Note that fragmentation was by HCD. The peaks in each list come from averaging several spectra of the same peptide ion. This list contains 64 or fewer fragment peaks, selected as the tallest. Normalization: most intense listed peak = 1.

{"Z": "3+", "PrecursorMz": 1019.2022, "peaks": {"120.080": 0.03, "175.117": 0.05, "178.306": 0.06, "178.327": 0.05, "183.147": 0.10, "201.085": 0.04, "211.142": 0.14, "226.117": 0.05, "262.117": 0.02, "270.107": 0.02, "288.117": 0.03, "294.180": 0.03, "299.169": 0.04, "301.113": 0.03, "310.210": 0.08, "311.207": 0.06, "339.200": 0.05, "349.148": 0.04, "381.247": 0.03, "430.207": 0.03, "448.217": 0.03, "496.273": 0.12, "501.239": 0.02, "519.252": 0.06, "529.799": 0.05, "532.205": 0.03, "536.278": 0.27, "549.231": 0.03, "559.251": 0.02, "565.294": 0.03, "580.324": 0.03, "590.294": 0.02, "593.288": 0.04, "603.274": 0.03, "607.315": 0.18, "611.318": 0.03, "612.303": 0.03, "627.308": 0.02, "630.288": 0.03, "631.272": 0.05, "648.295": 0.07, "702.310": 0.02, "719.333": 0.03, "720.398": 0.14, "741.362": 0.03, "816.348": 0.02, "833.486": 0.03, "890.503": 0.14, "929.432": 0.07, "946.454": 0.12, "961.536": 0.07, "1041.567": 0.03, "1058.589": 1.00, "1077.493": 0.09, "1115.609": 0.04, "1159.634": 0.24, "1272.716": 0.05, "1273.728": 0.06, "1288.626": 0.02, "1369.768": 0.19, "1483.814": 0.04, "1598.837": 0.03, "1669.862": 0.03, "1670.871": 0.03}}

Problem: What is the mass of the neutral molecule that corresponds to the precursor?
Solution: A neutral mass of 3054.585 Da follows from (m/z − 1.00728) × 3.

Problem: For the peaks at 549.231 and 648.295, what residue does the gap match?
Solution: The spacing of 99.064 matches valine (V), whose residue mass is 99.068.

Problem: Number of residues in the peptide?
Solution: Its length is 29 residues.

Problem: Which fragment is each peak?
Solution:
175.117	y1 +R
536.278	y4 +PTY
607.315	y5 +A
720.398	y6 +L
833.486	y7 +L
890.503	y8 +G
961.536	y9 +A
1058.589	y10 +P
529.799	y10^2+
1159.634	y11 +T
580.324	y11^2+
1272.716	y12 +L
1369.768	y13 +P
1483.814	y14 +N
1598.837	y15 +D
1669.862	y16 +A
201.085	b2 +AE
288.117	b3 +S
549.231	b5 +FN
648.295	b6 +V
719.333	b7 +A
946.454	b9 +NL
1077.493	b10 +M
519.252	y4-NH3
590.294	y5-NH3
1041.567	y10-NH3
270.107	b3-H2O
532.205	b5-NH3
630.288	b6-H2O
631.272	b6-NH3
702.310	b7-NH3
816.348	b8-NH3
929.432	b9-NH3
183.147	int. PL-CO
211.142	int. PL
226.117	int. PAG
262.117	int. FN
299.169	int. ANL
301.113	int. ADN
310.210	int. PLV
339.200	int. PAGL
349.148	int. SFN
381.247	int. PLVA
430.207	int. ANLM
448.217	int. SFNV
496.273	int. PLVAD
120.080	Imm-F
1273.728	y12 13C
1670.871	y16 13C

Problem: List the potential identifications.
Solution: AESFNVANLMPLVADNPLTPAGLLAPTYR (99%)

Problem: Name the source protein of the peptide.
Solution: Protein TraC (traC, P18004), residues 434 to 462.